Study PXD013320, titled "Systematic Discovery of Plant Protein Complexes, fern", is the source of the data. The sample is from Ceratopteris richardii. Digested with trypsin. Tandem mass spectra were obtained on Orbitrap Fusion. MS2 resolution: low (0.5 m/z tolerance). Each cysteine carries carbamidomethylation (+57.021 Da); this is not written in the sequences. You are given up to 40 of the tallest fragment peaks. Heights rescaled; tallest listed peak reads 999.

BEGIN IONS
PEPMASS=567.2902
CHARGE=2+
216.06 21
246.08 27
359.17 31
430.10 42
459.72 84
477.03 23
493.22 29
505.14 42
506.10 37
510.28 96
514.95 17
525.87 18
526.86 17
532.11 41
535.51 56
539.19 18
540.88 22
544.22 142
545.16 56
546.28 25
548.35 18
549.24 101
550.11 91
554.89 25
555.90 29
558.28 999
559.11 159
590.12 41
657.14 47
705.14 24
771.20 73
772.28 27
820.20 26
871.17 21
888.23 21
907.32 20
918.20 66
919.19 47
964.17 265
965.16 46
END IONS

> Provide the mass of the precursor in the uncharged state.
A neutral mass of 1132.566 Da follows from (m/z − 1.00728) × 2.

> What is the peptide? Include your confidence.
{"NTM(+15.99)NINALAR": "99%"}

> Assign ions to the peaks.
prec-H2O²⁺	558.28
y5	544.22
y9²⁺	510.28
y8²⁺	459.72
y7	771.20
y8	918.20
y5 M+1	545.16
y6	657.14
y8 M+1	919.19
y4	430.10
b5	590.12
y3	359.17
y7 M+1	772.28
y2	246.08
b4	477.03
b8	888.23
b8-NH3	871.17
b2	216.06

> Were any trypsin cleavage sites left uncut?
It has none.